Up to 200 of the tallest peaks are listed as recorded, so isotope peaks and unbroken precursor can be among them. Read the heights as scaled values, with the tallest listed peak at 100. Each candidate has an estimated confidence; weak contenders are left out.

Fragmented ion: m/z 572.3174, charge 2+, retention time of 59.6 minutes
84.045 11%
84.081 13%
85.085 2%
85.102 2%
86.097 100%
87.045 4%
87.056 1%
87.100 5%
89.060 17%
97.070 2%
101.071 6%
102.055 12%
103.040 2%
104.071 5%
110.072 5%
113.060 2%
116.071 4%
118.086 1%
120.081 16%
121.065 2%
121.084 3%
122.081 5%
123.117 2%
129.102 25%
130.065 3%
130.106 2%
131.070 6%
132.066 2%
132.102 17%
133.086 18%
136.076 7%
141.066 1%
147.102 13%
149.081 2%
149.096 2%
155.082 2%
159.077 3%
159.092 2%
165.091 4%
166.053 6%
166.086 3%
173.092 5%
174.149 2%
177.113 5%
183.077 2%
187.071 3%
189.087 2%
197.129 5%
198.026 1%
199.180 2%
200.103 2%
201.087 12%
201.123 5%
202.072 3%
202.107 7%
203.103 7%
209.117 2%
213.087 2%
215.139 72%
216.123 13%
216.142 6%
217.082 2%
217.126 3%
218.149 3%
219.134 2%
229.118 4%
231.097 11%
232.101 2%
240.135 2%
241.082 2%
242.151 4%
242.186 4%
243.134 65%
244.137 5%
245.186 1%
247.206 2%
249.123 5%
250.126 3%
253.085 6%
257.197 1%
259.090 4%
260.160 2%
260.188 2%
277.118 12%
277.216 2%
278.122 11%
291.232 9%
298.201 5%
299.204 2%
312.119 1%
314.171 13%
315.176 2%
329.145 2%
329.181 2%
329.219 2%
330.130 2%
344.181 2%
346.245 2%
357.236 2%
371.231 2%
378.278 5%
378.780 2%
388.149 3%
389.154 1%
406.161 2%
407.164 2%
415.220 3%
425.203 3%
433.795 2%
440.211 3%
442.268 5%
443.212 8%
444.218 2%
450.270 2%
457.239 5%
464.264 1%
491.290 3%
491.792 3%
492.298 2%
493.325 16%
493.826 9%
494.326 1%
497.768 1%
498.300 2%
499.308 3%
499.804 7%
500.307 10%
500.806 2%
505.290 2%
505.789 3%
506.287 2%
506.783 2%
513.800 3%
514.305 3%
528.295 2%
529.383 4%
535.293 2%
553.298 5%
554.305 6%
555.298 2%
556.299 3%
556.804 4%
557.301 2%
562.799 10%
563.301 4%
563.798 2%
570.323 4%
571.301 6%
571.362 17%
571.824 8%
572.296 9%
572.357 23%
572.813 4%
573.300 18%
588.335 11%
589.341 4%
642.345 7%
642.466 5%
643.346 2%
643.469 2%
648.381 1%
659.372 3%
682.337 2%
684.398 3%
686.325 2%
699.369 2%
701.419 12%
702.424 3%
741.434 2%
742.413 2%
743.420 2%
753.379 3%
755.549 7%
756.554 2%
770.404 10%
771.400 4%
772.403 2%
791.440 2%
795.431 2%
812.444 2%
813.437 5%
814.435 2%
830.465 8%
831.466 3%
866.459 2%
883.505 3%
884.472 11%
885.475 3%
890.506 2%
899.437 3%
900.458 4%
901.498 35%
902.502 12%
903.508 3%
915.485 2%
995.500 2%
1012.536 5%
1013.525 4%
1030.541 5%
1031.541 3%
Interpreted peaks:
* 132.102 = y(1)
* 260.160 = y(2)
* 588.335 = y(5)
* 701.419 = y(6)
* 830.465 = y(7)
* 901.498 = y(8)
* 1030.541 = y(9)
* 243.134 = b(2)
* 314.171 = b(3)
* 443.212 = b(4)
* 556.299 = b(5)
* 684.398 = b(6)
* 813.437 = b(7)
* 884.472 = b(8)
* 1012.536 = b(9)
* 242.151 = y(2)-H2O
* 570.323 = y(5)-H2O
* 812.444 = y(7)-H2O
* 1013.525 = y(9)-NH3
* 425.203 = b(4)-H2O
* 795.431 = b(7)-H2O
* 866.459 = b(8)-H2O
* 995.500 = b(9)-NH3
* 497.768 = b(9)-H2O(2+)
* 215.139 = a(2)
* 415.220 = a(4)
* 173.092 = int(EA-CO)
* 183.077 = int(EA-H2O)
* 200.103 = int(AQ)
* 201.087 = int(EA)
* 242.186 = int(IK)
* 312.119 = int(EAE-H2O)
* 329.145 = int(EAQ)
* 329.181 = int(KEA)
* 330.130 = int(EAE)
* 371.231 = int(EIK)
* 442.268 = int(AEIK)
* 457.239 = int(KEAQ)
* 84.045 = imm E-H2O
* 84.081 = imm K-NH3
* 86.097 = imm L/I
* 101.071 = imm Q
* 102.055 = imm E
* 85.085 = imm K-NH3 iso1
* 87.100 = imm L/I iso1
* 216.142 = a(2) iso1
* 244.137 = b(2) iso1
* 315.176 = b(3) iso1
* 444.218 = b(4) iso1
* 557.301 = b(5) iso1
* 589.341 = y(5) iso1
* 702.424 = y(6) iso1
* 814.435 = b(7) iso1
* 831.466 = y(7) iso1
* 885.475 = b(8) iso1
* 902.502 = y(8) iso1
* 903.508 = y(8) iso2
* 1031.541 = y(9) iso1
Peptide candidates: {"LEAEIKEAQL": "very strong"}
PTMs: none
Formula: C50H86N12O18
Mass error: +1.7 ppm
Share of listed intensity explained: 46%
Bond coverage: 9 of 9
Source protein: Kinesin-like protein KIF14 (KIF14, Q15058)
Protein's organism: Homo sapiens
Precursor neutral mass: 1142.620 Da
Order not fixed by the main ion series: none

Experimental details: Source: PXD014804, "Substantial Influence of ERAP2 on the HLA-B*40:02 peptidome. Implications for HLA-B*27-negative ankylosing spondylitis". Sample: Homo sapiens. Conditions of this sample: strain: HMy2.C1R transfected with HLA-B*40:02; material: B lymphoblastoid cells; extract: HLA class I-bound peptides (W6/32 immunoaffinity, acid elution). Which protease was used? None; the peptides were measured undigested. Fragmentation: HCD; instrument: Q Exactive.